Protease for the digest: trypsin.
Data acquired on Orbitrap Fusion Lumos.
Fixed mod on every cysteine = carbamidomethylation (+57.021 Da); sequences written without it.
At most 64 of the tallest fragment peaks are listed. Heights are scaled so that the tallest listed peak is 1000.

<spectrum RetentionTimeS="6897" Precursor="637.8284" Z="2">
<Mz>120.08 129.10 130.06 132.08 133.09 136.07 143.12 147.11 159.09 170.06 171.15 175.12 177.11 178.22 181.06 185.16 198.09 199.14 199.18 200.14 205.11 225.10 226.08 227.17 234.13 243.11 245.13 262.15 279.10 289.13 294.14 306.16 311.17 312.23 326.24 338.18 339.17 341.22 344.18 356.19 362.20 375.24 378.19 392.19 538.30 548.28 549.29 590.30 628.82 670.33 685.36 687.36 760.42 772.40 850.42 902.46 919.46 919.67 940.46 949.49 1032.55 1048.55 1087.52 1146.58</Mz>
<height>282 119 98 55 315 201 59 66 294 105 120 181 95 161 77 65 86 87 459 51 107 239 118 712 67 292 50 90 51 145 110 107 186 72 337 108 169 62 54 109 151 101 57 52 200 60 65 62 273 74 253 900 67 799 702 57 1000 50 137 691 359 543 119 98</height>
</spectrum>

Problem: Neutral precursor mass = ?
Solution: The calculation (m/z − 1.00728) × 2 returns 1273.642 Da.

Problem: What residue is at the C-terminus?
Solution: R (arginine).

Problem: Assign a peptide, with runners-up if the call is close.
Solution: {"QNIFSFYLSR": 0.99}

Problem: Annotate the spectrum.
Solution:
- 919.46: y(7)
- 772.40: y(6)
- 1032.55: y(8)
- 243.11: b(2)
- 120.08: immonium F
- 628.82: parent-H2O^2
- 685.36: y(5)
- 225.10: b(2)-H2O
- 136.07: immonium Y
- 538.30: y(4)
- 175.12: y(1)
- 339.17: b(3)-NH3
- 226.08: b(2)-NH3
- 356.19: b(3)
- 338.18: b(3)-H2O
- 375.24: y(3)
- 1146.58: y(9)
- 262.15: y(2)
- 378.19: y(6)-NH3^2
- 245.13: y(2)-NH3

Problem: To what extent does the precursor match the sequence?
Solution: theoretical_mz=637.8300; error=-2.6 ppm.

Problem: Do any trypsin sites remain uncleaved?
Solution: Count: 0.

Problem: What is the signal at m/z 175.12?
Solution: The ion observed at m/z 175.12 is y(1). It represents the last residue (R), charge 1+.